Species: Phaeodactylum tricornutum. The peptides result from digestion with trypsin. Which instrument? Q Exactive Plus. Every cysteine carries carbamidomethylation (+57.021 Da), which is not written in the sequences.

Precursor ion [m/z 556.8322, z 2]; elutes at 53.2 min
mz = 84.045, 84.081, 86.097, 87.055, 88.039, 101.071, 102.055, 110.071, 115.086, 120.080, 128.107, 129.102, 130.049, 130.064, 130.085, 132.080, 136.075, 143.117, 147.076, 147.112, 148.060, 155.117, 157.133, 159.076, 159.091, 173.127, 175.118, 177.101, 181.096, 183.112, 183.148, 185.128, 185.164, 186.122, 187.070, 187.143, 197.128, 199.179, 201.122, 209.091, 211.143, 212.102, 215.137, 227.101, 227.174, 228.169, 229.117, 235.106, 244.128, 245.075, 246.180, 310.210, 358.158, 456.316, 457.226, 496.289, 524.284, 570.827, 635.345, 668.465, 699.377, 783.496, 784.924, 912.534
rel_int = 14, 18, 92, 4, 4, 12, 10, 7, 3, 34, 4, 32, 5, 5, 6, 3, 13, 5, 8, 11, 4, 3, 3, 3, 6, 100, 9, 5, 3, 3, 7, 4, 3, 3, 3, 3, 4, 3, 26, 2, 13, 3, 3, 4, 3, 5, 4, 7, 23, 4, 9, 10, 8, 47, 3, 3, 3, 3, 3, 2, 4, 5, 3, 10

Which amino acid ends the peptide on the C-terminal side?
K (lysine).

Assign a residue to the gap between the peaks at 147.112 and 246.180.
The gap amounts to 99.068; the matching residue is valine (V) at residue mass 99.068.

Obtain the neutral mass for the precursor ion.
The expression (m/z − 1.00728) × 2 evaluates to 1111.650 Da.

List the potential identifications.
TVEDLVPLVK, confident, 99%

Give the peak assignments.
173.127 [a2+]; 86.097 [immonium L/I]; 456.316 [y4+]; 129.102 [y1-H2O+]; 201.122 [b2+]; 84.081 [immonium K-NH3]; 84.045 [immonium E-H2O]; 211.143 [int PL]; 147.112 [y1+]; 102.055 [immonium E]; 912.534 [y8+]; 310.210 [int LVP]; 246.180 [y2+]; 358.158 [int EDL]; 183.148 [int PL-CO]; 130.085 [y1-NH3+]; 228.169 [y2-H2O+]; 783.496 [y7+]; 245.075 [int ED]; 229.117 [int VE]; 88.039 [immonium D]; 197.128 [int VP]; 183.112 [b2-H2O+]; 457.226 [int VEDL]; 668.465 [y6+]